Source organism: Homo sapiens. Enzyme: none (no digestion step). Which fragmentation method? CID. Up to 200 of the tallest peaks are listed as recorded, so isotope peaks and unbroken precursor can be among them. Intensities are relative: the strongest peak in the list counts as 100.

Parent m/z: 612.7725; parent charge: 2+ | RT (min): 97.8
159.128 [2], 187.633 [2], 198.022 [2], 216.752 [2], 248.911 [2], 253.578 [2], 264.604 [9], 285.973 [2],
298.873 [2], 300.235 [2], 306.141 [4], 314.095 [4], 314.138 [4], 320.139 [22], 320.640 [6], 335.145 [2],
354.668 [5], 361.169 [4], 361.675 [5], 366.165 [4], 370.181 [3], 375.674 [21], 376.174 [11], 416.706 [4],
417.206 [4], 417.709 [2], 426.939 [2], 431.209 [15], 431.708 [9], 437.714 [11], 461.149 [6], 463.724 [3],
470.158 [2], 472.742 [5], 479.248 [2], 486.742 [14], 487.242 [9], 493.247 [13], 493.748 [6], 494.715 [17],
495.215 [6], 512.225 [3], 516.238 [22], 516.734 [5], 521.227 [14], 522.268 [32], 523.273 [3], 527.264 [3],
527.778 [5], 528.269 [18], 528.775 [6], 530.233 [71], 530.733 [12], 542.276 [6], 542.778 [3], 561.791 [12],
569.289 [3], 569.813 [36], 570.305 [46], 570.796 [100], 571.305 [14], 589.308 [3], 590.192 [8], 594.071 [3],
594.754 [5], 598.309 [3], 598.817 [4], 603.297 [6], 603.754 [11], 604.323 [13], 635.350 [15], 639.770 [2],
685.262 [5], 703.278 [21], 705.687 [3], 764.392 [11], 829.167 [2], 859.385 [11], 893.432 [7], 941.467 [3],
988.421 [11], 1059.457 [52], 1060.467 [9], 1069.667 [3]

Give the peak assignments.
314.095 (b3-H2O+), 366.165 (y3+), 461.149 (b4+), 494.715 (b8++), 495.215 (b8++ iso1), 521.227 (b9-H2O++), 522.268 (y4+), 523.273 (y4+ iso1), 530.233 (b9++), 530.733 (b9++ iso1), 590.192 (b5+), 635.350 (y5+), 685.262 (b6-H2O+), 703.278 (b6+), 764.392 (y6+), 859.385 (b7+), 893.432 (y7+), 988.421 (b8+), 1059.457 (b9+), 1060.467 (b9+ iso1)

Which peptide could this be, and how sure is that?
DSEEEIREAF
Chance of being right: 0.99

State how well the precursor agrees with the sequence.
The calculated m/z comes out at 612.7726, for an error of -0.1 ppm.

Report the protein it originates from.
Calmodulin-1 (CALM1, P0DP23), residues 81 to 90.